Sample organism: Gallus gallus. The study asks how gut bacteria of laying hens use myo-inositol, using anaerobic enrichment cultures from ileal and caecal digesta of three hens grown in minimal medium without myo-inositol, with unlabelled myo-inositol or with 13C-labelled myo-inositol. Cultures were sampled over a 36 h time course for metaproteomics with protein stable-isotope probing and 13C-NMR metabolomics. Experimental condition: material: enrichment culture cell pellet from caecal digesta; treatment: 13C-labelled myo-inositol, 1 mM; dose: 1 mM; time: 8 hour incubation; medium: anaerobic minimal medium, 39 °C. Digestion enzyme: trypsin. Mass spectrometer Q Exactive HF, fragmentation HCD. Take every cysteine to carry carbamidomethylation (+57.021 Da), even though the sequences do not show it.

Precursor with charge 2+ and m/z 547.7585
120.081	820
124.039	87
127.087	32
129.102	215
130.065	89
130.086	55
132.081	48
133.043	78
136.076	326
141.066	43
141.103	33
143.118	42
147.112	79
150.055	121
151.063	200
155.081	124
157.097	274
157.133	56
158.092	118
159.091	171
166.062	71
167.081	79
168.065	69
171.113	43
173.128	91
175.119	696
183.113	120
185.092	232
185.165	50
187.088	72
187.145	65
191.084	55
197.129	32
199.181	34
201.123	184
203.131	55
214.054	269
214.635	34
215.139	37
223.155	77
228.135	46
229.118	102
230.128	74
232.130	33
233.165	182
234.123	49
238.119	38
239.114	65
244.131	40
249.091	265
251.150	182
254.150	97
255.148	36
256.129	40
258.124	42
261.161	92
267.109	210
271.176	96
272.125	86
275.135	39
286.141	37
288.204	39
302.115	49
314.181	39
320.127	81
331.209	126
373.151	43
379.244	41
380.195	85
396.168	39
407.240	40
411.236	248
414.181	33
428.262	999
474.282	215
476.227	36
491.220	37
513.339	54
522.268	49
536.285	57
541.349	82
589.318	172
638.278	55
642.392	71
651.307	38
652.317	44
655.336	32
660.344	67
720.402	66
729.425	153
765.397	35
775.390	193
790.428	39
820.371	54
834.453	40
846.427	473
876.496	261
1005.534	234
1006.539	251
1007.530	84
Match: TM[+15.9949]AWDWIR (99%)
Formula: C50H71N13O13S
Calculated mass: 1093.5015 Da
Explained intensity: 24%
Bonds covered: 6 of 7
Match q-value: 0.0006
Source protein: Aminopeptidase (ENPEP, A0A8V0XJV4)
Position in protein: 849-856
Organism: Gallus gallus
Residues whose order the peaks leave open: T1-M2
Annotated peaks:
175.119  y1
846.427  y6
249.091  b2
185.092  b2-CH4SO
474.282  y3
775.390  y5
589.318  y4
159.091  imm. W
158.092  y1-NH3
271.176  y2-NH3
320.127  b3
302.115  b3-H2O
373.151  internal AWD
256.129  b3-CH4SO
288.204  y2